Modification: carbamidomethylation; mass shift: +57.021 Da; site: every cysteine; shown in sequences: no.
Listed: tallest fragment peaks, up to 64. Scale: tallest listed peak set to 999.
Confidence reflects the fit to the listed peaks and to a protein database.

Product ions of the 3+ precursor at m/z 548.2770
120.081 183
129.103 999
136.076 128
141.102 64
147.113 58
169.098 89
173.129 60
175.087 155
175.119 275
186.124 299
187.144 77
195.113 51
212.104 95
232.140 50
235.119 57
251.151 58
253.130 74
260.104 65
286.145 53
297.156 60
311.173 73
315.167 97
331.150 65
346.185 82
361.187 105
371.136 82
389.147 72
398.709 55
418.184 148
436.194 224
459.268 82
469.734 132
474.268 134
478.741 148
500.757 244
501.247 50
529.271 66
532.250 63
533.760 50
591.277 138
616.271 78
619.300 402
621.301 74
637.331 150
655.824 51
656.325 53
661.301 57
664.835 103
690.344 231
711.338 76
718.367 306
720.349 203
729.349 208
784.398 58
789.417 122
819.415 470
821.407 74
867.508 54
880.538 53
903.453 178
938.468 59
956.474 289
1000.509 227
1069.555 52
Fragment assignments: 175.119 (y1 +R) | 232.140 (y2 +G) | 346.185 (y3 +N) | 459.268 (y4 +I) | 619.300 (y5 +C) | 718.367 (y6 +V) | 819.415 (y7 +T) | 956.474 (y8 +H) | 478.741 (y8(2+)) | 1069.555 (y9 +I) | 664.835 (y11(2+) +GW(ox)) | 729.349 (y12(2+) +E) | 529.271 (y13(3+) +K) | 186.124 (b2 +GK) | 315.167 (b3 +E) | 938.468 (y8-H2O) | 469.734 (y8-H2O(2+)) | 655.824 (y11-H2O(2+)) | 720.349 (y12-H2O(2+)) | 784.398 (y13-H2O(2+)) | 169.098 (b2-NH3) | 297.156 (b3-H2O) | 251.151 (int(IH)) | 260.104 (int(GW(ox))) | 371.136 (int(EGW(ox)-H2O)) | 389.147 (int(EGW(ox))) | 656.325 (y11-H2O(2+) iso1)
Call: GKEGW(ox)IHTVCINGR
Confidence: 0.75
Alternatives: other 0.25
Precursor neutral mass: 1641.809 Da

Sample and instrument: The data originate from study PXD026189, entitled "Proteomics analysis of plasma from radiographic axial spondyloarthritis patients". The sample material stems from Homo sapiens. Cleavage enzyme: trypsin. For these measurements the instrument was Q Exactive HF.